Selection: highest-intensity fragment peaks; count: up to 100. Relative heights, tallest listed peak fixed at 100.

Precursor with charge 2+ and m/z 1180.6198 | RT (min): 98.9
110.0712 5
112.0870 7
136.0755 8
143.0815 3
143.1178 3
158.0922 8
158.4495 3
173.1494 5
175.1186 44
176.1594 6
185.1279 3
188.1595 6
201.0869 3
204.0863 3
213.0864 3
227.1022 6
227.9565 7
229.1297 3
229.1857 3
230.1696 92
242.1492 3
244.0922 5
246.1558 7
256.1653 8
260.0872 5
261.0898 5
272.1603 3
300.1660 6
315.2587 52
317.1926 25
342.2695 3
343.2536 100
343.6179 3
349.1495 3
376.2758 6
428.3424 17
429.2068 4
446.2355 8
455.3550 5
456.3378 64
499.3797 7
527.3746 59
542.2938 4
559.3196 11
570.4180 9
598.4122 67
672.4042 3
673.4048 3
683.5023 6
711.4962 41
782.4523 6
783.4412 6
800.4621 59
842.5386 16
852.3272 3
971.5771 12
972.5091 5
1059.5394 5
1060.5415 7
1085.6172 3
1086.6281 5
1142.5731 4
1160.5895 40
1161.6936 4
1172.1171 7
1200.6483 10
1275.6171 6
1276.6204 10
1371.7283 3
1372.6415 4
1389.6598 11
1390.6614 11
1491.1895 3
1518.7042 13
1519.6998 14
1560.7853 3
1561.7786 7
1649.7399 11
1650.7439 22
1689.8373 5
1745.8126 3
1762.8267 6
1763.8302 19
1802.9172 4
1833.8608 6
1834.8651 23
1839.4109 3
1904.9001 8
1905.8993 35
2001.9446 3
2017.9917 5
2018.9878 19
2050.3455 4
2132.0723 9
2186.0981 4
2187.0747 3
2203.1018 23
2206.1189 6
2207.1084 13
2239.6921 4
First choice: [TMT6plex]-LIAALMENDTSGDQLLEAAR, probability 99%
Theoretical neutral mass: 2359.2256 Da
Species: Drosophila melanogaster
Observed mass: 2359.225 Da
Residues whose order the peaks leave open: G12-D13
Identified fragments:
b1 343.2536
whole tag 230.1696
b4 598.4122
b2 456.3378
b3 527.3746
y7 800.4621
a1 315.2587
y1 175.1186
b5 711.4962
y11 1160.5895
y3 317.1926
a2 428.3424
b6 842.5386
y14 iso1 1519.6998
y14 1518.7042
b7 971.5771
y13 iso1 1390.6614
y13 1389.6598
y5 559.3196
y15 1649.7399
b9 1200.6483
y12 iso1 1276.6204
a4 570.4180
y18 1904.9001
y4 446.2355
y1-NH3 158.0922
int(IAA) 256.1653
a3 499.3797
immonium R-NH3 112.0870
y2 246.1558
a5 683.5023
y17 1833.8608
y12 1275.6171
y7-NH3 783.4412
y16 1762.8267
y3-NH3 300.1660
y7-H2O 782.4523
y9 972.5091
int(EN) 244.0922
int(ME) 261.0898
int(SGD) 260.0872
y19 2017.9917
y10 1059.5394
y5-NH3 542.2938
y11-H2O 1142.5731
y4-NH3 429.2068
y13-NH3 1372.6415
y2-NH3 229.1297
int(EA) 201.0869
y6 672.4042
int(AA) 143.0815
int(IA) 185.1279
b8 1085.6172
b13 1560.7853
y16-NH3 1745.8126
int(QL) 242.1492

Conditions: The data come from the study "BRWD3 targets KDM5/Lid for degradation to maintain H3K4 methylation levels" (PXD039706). Taxon: Drosophila melanogaster. Sample conditions: material: embryos; time: 18-24 h after egg laying; extract: anti-HA immunoprecipitation; mixed conditions: BRWD3-HA IP and Oregon-R control IP, 3 replicates each. Proteins were proteolysed with trypsin. Instrument: Orbitrap Fusion (fragmentation by HCD).